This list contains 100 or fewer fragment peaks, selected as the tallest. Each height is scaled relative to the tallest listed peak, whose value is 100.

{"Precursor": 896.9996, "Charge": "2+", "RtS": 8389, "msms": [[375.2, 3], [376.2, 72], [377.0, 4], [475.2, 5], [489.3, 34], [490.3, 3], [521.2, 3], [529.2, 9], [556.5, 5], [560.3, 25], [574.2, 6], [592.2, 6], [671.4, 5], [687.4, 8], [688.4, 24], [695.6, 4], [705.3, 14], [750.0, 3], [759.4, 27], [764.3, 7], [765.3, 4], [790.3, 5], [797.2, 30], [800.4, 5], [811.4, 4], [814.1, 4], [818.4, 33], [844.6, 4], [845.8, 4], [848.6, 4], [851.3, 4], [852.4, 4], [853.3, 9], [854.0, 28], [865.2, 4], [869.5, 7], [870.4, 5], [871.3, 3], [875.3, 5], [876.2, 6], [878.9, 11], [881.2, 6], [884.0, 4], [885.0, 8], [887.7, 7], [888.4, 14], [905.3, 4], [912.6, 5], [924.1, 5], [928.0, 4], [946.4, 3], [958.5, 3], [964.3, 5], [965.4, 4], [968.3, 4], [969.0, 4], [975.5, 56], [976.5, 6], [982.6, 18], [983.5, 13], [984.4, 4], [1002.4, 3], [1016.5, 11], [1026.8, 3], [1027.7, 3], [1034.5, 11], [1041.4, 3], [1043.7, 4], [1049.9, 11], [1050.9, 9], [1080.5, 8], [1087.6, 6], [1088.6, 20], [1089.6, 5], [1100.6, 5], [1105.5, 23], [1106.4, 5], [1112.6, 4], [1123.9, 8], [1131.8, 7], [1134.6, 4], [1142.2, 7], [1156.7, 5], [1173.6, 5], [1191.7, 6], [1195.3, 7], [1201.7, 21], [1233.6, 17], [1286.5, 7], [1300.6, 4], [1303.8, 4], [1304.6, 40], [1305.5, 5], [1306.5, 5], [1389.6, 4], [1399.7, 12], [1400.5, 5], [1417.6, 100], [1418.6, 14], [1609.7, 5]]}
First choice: EEYAVLISEAQAIK[TMT6plex]
Confidence: near certain
Other candidates: n/a
Chemical formula: C78[13C]4H134N17[15N]O26
Calculated mass: 1791.9821 Da
Explained intensity: 60%
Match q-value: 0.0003
Observed mass: 1791.985 Da
Order not fixed by the main ion series: E1-V5, S8-E9
Peak identities:
ion	m/z
y1	376.2
y1+i	377.0
b4-H2O	475.2
y2	489.3
y2+i	490.3
y3	560.3
b5-H2O	574.2
b5	592.2
y4-NH3	671.4
b6-H2O	687.4
y4	688.4
b6	705.3
y5	759.4
b7-H2O	800.4
b7	818.4
y7-NH3	958.5
y7	975.5
y7+i	976.5
b9-H2O	1016.5
b9	1034.5
b10-H2O	1087.6
y8	1088.6
y8+i	1089.6
b10	1105.5
b10+i	1106.4
y9	1201.7
b11	1233.6
b12-H2O	1286.5
b12	1304.6
b12+i	1305.5
b13-H2O	1399.7
b13-H2O+i	1400.5
b13	1417.6
b13+i	1418.6

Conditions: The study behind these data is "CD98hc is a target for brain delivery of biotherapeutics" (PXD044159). The sample was obtained from Homo sapiens. Proteolytic enzyme: trypsin. The measurements used Orbitrap Fusion as the mass spectrometer and CID for fragmentation. MS2 resolution: low (0.5 m/z tolerance).